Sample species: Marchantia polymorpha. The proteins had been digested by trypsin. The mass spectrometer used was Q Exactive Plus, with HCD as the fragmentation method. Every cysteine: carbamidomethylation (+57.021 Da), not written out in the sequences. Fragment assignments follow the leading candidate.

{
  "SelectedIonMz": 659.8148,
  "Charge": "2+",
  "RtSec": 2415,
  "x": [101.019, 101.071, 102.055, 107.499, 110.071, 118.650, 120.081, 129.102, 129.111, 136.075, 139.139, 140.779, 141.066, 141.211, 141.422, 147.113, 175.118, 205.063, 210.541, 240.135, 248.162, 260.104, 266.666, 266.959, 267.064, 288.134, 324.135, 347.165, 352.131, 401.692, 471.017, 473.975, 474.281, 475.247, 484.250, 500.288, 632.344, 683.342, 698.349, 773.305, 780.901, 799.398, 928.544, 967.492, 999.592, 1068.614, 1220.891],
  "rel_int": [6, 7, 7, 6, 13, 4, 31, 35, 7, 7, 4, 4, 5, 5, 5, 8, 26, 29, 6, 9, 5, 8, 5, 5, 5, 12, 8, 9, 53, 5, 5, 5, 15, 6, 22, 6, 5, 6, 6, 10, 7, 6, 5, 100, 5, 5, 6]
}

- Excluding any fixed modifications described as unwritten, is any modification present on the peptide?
  Yes. To be listed: oxidation on M1.

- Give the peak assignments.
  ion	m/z
H immonium	110.071
F immonium	120.081
b2-CH4SO	141.066
y1	175.118
b2	205.063
b3-CH4SO	288.134
a3	324.135
y3	347.165
b3	352.131
y9-H2O++	475.247
y9++	484.250
y6	698.349
y7	799.398
y9	967.492

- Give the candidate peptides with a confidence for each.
  M[+15.9949]GFPATTIHGDR
How sure: 0.99

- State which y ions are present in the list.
  y1, y3, y6, y7 and y9.

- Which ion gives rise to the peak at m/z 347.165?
  Ion: y3. m/z: 347.165. Corresponds to the last 3 residues (GDR), charge 1+.